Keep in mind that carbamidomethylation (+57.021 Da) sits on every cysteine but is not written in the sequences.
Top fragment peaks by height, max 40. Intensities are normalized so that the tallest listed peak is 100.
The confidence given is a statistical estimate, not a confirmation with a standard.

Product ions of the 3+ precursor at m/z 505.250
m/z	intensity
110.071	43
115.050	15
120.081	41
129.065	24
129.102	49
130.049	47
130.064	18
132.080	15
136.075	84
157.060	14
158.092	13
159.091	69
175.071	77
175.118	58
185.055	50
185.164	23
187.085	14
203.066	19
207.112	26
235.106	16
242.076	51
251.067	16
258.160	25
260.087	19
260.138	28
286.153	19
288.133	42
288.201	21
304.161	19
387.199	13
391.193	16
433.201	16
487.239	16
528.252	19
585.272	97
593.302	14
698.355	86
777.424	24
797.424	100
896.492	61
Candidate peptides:
- (ac)-CGATWVVLGHSER, probability 90%
Elemental formula: C65H100N20O20S | Calculated mass: 1512.7143 Da | Explained intensity: 50% | Backbone bonds with an ion: 8 of 12
Assignments:
| m/z | ion |
|---|---|
| 110.071 | imm(H) |
| 129.065 | int(GA) |
| 158.092 | y1-NH3 |
| 159.091 | imm(W) |
| 175.118 | y1 |
| 260.138 | int(TW-CO) |
| 286.153 | y2-H2O |
| 288.133 | int(TW) |
| 304.161 | y2 |
| 387.199 | int(TWV) |
| 391.193 | y3 |
| 528.252 | y4 |
| 585.272 | y5 |
| 698.355 | y6 |
| 797.424 | y7 |
| 896.492 | y8 |

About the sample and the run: The sample originates from Homo sapiens. Fragmentation type: HCD.